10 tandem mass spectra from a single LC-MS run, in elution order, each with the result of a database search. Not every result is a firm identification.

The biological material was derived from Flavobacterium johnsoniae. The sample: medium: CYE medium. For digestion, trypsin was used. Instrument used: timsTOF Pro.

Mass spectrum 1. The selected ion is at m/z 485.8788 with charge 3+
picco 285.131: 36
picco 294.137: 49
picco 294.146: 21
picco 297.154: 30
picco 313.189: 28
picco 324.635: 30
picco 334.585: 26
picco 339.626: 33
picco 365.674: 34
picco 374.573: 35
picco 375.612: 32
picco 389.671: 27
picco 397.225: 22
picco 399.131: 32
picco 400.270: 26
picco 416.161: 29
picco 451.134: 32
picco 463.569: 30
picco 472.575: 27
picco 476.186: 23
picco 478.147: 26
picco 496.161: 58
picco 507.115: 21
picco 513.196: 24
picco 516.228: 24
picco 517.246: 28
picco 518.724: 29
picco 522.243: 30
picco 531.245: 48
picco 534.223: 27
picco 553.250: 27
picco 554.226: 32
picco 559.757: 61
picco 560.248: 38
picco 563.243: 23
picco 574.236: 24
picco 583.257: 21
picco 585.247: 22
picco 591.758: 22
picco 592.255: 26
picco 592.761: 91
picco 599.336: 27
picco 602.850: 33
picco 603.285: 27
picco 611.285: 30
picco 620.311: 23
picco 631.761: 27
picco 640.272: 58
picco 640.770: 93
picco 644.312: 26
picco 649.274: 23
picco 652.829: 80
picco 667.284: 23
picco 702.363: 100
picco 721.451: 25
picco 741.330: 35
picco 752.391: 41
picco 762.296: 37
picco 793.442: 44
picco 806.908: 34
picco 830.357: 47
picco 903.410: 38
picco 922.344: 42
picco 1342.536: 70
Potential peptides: {"IC(cam)GASHYNMQM(ox)K": "75%", "IC(cam)GASHYNM(ox)QMK": "15%"}
The doubt is over which residue is modified.
Observed mass: 1454.615 Da
Annotated peaks for the leading candidate: 294.146 y2+ | 518.724 y8-H2O++ | 531.245 y9-CH4SO++ | 553.250 y4+ | 559.757 y10-CH4SO++ | 563.243 y9++ | 591.758 y10++ | 592.255 y10++ M+1 | 667.284 y5+ | 830.357 y6+ | 903.410 y7-CH4SO+ | 1342.536 y11+

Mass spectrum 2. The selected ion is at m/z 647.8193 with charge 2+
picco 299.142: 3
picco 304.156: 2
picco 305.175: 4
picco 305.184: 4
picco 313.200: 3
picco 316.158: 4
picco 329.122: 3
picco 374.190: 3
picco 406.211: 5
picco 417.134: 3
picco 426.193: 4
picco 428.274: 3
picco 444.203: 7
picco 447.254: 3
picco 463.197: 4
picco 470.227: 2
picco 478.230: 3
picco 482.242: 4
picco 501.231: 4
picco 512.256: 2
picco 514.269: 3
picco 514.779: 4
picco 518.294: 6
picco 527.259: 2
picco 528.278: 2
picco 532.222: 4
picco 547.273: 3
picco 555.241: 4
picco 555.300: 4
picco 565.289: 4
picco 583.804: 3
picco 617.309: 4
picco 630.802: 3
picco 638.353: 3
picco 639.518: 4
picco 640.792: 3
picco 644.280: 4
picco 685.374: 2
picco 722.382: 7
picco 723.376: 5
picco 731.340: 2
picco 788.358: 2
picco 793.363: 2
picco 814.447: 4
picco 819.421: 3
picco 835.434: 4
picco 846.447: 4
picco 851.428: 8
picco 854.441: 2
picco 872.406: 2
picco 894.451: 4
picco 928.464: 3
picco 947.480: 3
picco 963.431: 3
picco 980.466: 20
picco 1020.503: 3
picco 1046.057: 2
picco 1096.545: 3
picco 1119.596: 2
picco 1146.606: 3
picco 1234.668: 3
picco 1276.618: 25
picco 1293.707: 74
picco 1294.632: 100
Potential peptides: {"EGKEEGFITER": "90%"}
Mods: none | Observed mass: 1293.624 Da | Order not shown by the fragments: E1-K3, G6-F7, I8-T9, E10-R11
Annotated peaks: 304.156 y2+ | 426.193 b4-H2O+ | 444.203 b4+ | 518.294 y4+ | 555.241 b5-H2O+ | 722.382 y6+ | 851.428 y7+ | 872.406 b8-H2O+ | 963.431 y8-NH3+ | 980.466 y8+ | 1294.632 prec+

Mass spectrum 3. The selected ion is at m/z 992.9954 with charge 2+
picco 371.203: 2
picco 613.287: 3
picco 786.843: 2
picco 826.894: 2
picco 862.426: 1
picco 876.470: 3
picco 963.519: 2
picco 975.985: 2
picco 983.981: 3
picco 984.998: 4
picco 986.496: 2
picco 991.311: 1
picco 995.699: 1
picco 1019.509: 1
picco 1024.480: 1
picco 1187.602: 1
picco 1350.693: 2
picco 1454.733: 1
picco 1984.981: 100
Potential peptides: {"VVLTDYRGDAPYTYHSK": "90%"}
Mods: none | Observed mass: 1983.976 Da | Order not shown by the fragments: V1-T4, D5-D9, A10-P11, T13-Y14, H15-K17
Annotated peaks: 371.203 y3+ | 786.843 y13++ | 983.981 prec-H2O++ | 1019.509 b9+ | 1187.602 b11+ | 1350.693 b12+ | 1984.981 prec+

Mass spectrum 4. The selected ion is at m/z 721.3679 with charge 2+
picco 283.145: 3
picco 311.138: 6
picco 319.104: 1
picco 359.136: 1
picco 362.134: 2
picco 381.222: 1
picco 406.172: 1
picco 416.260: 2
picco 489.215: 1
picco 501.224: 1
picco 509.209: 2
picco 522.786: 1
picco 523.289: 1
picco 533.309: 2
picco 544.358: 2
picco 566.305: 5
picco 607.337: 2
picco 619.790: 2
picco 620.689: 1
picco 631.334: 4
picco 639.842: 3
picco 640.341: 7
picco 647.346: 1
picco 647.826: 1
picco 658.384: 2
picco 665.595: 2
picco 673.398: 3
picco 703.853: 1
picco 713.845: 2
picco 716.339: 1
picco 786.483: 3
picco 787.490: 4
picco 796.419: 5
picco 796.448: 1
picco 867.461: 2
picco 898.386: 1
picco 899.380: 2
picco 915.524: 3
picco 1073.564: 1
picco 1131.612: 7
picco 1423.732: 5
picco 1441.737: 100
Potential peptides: {"YFSEELEKGLAR": "99%"}
Mods: none | Observed mass: 1440.721 Da | Order not shown by the fragments: G9-R12
Annotated peaks: 283.145 a2+ | 311.138 b2+ | 416.260 y4+ | 509.209 b4-H2O+ | 522.786 y9++ | 523.289 y9++ M+1 | 544.358 y5+ | 566.305 y10++ | 631.334 y11-NH3++ | 639.842 y11++ | 673.398 y6+ | 786.483 y7+ | 898.386 b7+ | 915.524 y8+ | 1131.612 y10+ | 1441.737 prec+

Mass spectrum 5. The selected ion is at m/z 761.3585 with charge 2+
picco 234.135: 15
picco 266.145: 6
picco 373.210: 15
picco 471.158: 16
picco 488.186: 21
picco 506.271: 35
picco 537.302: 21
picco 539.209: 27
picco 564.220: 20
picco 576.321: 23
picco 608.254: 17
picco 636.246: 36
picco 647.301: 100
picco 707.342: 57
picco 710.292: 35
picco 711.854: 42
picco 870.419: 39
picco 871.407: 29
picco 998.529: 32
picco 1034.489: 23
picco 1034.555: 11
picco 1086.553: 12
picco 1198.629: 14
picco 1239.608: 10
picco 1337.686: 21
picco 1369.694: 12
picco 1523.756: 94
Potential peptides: {"LDPYYYNSVMTR": "90%"}
Mods: none | Observed mass: 1520.702 Da | Order not shown by the fragments: L1-D2, P3-Y5, N7-S8, V9-R12
Annotated peaks: 506.271 y4+ | 647.301 y10++ | 707.342 y6+ | 870.419 y7+

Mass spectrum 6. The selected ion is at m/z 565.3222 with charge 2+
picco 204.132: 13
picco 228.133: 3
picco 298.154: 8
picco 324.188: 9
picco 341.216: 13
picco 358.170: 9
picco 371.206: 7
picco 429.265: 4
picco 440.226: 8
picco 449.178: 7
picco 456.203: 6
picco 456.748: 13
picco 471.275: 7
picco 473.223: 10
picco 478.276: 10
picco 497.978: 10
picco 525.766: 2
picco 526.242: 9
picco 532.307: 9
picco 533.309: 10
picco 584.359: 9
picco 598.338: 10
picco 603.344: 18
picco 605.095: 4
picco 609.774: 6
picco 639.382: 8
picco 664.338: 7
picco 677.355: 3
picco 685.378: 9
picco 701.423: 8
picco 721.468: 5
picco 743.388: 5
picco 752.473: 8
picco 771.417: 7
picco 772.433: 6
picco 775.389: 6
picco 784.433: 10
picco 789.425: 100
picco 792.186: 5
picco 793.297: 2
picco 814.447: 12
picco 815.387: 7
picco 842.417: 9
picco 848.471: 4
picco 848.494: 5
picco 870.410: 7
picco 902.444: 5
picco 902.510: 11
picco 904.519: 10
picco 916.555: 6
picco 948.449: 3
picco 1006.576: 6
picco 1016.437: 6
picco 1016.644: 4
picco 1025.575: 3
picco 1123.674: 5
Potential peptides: {"NLIWAAGVSAK": "90%"}
Mods: none | Observed mass: 1128.630 Da | Order not shown by the fragments: N1-L2, A6-K11
Annotated peaks: 228.133 b2+ | 324.188 b3-NH3+ | 341.216 b3+ | 371.206 IWA internal | 532.307 y6+ | 598.338 b5+ | 603.344 y7+ | 771.417 y8-H2O+ | 789.425 y8+ | 902.510 y9+

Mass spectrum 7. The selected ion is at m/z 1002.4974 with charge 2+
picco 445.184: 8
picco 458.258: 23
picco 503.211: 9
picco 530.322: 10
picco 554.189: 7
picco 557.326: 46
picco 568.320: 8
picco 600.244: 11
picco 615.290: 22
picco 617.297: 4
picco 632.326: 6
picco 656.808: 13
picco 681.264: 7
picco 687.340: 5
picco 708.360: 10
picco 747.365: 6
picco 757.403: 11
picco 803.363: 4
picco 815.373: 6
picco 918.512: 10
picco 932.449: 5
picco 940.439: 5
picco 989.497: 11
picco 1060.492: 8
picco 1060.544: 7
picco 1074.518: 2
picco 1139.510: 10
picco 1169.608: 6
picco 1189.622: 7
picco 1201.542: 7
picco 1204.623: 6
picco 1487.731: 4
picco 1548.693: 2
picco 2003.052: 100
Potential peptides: {"GIC(cam)GQVAESNANFVVPDVK": "90%"}
Mods: carbamidomethylation on C3 | Observed mass: 2002.980 Da | Order not shown by the fragments: G1-V6, A7-E8, S9-N12, F13-V14, P16-K19
Annotated peaks: 445.184 C(cam)GQV internal | 458.258 y4+ | 557.326 y5+ | 615.290 b6+ | 815.373 b8+ | 1189.622 y11+ | 1201.542 b12+

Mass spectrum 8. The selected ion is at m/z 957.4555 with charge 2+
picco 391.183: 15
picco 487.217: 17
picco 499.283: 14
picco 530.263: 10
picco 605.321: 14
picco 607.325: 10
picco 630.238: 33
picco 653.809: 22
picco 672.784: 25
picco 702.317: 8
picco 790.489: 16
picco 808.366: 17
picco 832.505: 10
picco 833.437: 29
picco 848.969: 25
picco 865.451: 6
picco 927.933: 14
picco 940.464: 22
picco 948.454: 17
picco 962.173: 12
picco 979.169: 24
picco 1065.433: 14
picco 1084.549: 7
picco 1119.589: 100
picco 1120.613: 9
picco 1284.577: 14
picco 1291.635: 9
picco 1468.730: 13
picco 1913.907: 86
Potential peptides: {"QESTSDFSSINITIDEK": "90%"}
Mods: none | Observed mass: 1912.896 Da | Order not shown by the fragments: Q1-T4, S5-F7, S8-I12, T13-I14, D15-K17
Annotated peaks: 391.183 y3+ | 605.321 y5+ | 630.238 b6-H2O+ | 948.454 prec-H2O++ | 1065.433 b10-NH3+ | 1119.589 y10+ | 1468.730 y13+ | 1913.907 prec+

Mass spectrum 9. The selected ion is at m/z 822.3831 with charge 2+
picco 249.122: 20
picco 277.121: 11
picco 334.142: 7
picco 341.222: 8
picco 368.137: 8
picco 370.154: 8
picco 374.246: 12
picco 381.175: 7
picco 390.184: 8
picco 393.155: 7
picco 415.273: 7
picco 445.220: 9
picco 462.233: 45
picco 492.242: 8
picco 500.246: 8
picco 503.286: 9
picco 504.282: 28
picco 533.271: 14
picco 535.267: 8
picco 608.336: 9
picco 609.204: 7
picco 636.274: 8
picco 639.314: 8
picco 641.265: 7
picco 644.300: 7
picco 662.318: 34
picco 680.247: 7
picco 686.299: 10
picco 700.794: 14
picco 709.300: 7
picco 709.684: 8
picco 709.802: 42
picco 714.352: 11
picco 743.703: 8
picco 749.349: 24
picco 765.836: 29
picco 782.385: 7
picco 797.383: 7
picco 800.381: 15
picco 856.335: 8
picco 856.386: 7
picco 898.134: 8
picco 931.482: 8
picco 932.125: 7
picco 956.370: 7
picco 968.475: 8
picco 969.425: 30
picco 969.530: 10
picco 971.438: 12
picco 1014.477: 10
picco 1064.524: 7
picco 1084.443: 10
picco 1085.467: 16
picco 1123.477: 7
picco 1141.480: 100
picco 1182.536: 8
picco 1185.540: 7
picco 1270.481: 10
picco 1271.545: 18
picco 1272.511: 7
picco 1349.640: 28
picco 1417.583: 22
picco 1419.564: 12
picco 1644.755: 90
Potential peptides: {"ILFEGDGYSEAWEK": "99%"}
Mods: none | Observed mass: 1642.752 Da | Order not shown by the fragments: G7-Y8, W12-K14
Annotated peaks: 334.142 FEG internal | 374.246 b3+ | 462.233 y3+ | 503.286 b4+ | 533.271 y4+ | 644.300 y5-H2O+ | 662.318 y5+ | 700.794 y12-NH3++ | 709.300 y12++ | 714.352 b7-H2O+ | 749.349 y6+ | 765.836 y13++ | 969.425 y8+ | 1084.443 y9+ | 1123.477 y10-H2O+ | 1141.480 y10+ | 1182.536 b11+ | 1417.583 y12+

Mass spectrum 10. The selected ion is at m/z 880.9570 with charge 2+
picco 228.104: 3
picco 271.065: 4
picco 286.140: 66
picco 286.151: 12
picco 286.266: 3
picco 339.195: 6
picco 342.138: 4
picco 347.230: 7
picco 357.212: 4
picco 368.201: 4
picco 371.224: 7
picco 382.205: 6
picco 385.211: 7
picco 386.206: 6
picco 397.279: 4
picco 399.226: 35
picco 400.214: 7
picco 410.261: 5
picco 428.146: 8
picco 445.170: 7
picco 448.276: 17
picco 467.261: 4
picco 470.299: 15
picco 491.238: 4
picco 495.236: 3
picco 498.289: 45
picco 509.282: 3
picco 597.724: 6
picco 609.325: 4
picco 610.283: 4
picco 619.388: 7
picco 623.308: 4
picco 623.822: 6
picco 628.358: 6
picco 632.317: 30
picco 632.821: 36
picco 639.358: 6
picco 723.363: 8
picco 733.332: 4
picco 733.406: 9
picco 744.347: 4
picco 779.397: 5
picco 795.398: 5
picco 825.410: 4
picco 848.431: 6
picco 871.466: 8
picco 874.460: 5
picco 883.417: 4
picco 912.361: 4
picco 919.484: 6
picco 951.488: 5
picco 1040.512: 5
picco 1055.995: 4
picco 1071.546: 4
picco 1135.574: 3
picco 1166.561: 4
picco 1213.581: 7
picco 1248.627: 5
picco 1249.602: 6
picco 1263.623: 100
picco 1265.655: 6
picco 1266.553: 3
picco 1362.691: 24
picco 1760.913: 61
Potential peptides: {"DGIIVPQSATFELQDK": "90%"}
Mods: none | Observed mass: 1759.899 Da | Order not shown by the fragments: D1-I3, Q7-S8, A9-T10, E12-K16
Annotated peaks: 286.140 b3+ | 399.226 b4+ | 470.299 a5+ | 498.289 b5+ | 623.308 y11-H2O++ | 632.317 y5+ | 779.397 y6+ | 951.488 y8+ | 1166.561 y10+ | 1263.623 y11+ | 1362.691 y12+ | 1760.913 prec+